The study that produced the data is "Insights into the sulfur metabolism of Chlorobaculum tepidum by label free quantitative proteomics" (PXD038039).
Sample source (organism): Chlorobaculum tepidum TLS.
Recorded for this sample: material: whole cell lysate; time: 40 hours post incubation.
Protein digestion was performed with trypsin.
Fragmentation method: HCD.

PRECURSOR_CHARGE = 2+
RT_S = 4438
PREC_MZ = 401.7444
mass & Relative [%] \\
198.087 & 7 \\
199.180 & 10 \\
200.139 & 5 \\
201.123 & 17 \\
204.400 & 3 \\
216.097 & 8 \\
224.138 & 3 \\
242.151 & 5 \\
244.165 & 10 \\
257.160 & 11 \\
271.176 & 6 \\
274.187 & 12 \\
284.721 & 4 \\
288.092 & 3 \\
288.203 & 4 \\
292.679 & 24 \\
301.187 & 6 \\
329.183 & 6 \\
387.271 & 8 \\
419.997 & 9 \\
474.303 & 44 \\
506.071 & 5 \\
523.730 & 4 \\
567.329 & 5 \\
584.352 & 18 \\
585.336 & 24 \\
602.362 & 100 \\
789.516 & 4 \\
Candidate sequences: {"SIQSLVR": "99%"}
Chemical formula: C34H63N11O11
Monoisotopic mass: 801.4709 Da
Mass error: +4.2 ppm
Intensity explained: 79%
Cleavages seen: 4 of 6
Taxon: Chlorobaculum tepidum
Order taken from the database: S1-I2, V6-R7
Peak annotations:
QS-H2O internal	198.09
b2	201.12
QS internal	216.10
IQ internal	242.15
y2-NH3	257.16
y2	274.19
y5-H2O²⁺	292.68
a3	301.19
b3	329.18
y3	387.27
y4	474.30
y5-H2O	584.35
y5-NH3	585.34
y5	602.36